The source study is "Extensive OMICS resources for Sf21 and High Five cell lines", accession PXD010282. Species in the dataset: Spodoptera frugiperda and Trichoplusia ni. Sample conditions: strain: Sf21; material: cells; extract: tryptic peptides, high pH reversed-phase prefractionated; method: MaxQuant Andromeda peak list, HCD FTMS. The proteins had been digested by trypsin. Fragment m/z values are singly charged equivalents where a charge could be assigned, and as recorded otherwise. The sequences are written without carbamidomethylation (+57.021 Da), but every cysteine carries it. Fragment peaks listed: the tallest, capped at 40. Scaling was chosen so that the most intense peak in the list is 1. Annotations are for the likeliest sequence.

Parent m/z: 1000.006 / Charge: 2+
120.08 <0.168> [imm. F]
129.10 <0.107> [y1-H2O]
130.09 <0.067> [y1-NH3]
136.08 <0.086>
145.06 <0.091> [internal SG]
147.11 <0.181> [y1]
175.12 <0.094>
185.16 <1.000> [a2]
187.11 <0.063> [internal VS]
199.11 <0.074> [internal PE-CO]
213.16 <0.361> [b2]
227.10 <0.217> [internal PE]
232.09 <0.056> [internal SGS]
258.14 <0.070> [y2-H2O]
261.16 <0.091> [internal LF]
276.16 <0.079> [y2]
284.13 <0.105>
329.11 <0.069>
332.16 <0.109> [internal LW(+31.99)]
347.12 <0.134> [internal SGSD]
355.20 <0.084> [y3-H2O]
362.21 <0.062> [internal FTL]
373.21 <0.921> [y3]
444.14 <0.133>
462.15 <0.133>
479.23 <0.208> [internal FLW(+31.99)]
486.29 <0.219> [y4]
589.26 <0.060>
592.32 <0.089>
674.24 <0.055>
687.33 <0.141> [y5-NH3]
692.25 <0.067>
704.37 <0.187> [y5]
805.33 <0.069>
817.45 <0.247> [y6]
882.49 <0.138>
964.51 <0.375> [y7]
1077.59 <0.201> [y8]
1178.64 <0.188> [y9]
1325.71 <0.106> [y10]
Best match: LVSGSDDFTLFLW(+31.99)LPEK (confidence 90%)
Elemental formula: C94H139N19O29; Calculated monoisotopic mass: 1997.9986 Da; Backbone bonds with an ion: 11 of 16; Order not fixed by the main ion series: L1-V2, S3-D7